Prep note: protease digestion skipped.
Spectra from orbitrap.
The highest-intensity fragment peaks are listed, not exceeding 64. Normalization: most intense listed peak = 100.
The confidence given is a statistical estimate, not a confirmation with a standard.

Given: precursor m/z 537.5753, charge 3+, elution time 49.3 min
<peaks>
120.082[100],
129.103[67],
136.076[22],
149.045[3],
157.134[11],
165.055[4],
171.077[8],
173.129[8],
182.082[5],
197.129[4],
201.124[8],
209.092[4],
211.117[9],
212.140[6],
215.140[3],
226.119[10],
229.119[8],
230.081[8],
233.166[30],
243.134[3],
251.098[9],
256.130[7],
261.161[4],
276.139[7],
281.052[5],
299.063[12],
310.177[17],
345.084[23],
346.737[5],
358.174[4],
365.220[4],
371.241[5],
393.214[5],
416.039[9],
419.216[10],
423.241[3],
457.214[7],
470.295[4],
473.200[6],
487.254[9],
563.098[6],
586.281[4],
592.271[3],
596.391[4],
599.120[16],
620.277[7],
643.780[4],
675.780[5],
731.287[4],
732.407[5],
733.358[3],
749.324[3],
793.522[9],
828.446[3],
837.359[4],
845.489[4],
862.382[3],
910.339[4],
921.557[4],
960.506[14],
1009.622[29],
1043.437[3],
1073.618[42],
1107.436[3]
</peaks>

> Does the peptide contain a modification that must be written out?
Yes (oxidation on M10).

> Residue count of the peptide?
12 residues long.

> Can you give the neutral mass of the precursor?
Evaluating 3 × (m/z − 1.00728) gives 1609.704 Da.

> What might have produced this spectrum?
FLDKNDEEYM(ox)KY
Posterior probability: 0.99

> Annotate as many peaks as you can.
120.082 = imm F | 136.076 = imm Y | 182.082 = y(1) | 233.166 = a(2) | 261.161 = b(2) | 310.177 = y(2) | 358.174 = b(3)-H2O | 393.214 = y(3)-CH4SO | 457.214 = y(3) | 473.200 = internal DKND | 487.254 = b(4)-NH3 | 620.277 = y(4) | 643.780 = y(10)-CH4SO 2+ | 675.780 = y(10) 2+ | 733.358 = b(6) | 749.324 = y(5) | 1043.437 = y(8)-CH4SO | 1107.436 = y(8)

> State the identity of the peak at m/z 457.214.
m/z: 457.214 | Ion: y(3) | Description: the last 3 residues (MKY), charge 1+